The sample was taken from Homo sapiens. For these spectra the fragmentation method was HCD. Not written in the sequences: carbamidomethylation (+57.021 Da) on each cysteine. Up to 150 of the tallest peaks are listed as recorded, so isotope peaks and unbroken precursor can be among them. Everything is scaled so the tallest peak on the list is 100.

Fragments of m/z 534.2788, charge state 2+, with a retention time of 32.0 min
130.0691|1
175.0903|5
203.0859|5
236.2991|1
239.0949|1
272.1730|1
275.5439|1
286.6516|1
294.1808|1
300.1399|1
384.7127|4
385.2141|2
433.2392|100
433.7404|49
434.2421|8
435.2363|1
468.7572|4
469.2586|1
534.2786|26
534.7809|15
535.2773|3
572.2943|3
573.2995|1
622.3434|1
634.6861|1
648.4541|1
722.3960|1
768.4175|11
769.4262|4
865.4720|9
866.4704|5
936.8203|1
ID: MAPPVHYPR, probability 0.99
Monoisotopic mass: 1066.5382 Da | Precursor mass error: +4.5 ppm | Bonds covered: 6 of 8 | Observed mass: 1066.543 Da
Ions assigned: 272.1730 is y2 | 435.2363 is y3 | 572.2943 is y4 | 286.6516 is y4^2+ | 768.4175 is y6 | 384.7127 is y6^2+ | 865.4720 is y7 | 433.2392 is y7^2+ | 468.7572 is y8^2+ | 203.0859 is b2 | 300.1399 is b3 | 175.0903 is a2 | 534.2786 is precursor^2+ | 294.1808 is internal-PPV | 385.2141 is y6^2+ isotope | 433.7404 is y7^2+ isotope | 434.2421 is y7^2+ 2nd isotope | 469.2586 is y8^2+ isotope | 534.7809 is precursor^2+ isotope | 535.2773 is precursor^2+ 2nd isotope | 573.2995 is y4 isotope | 769.4262 is y6 isotope | 866.4704 is y7 isotope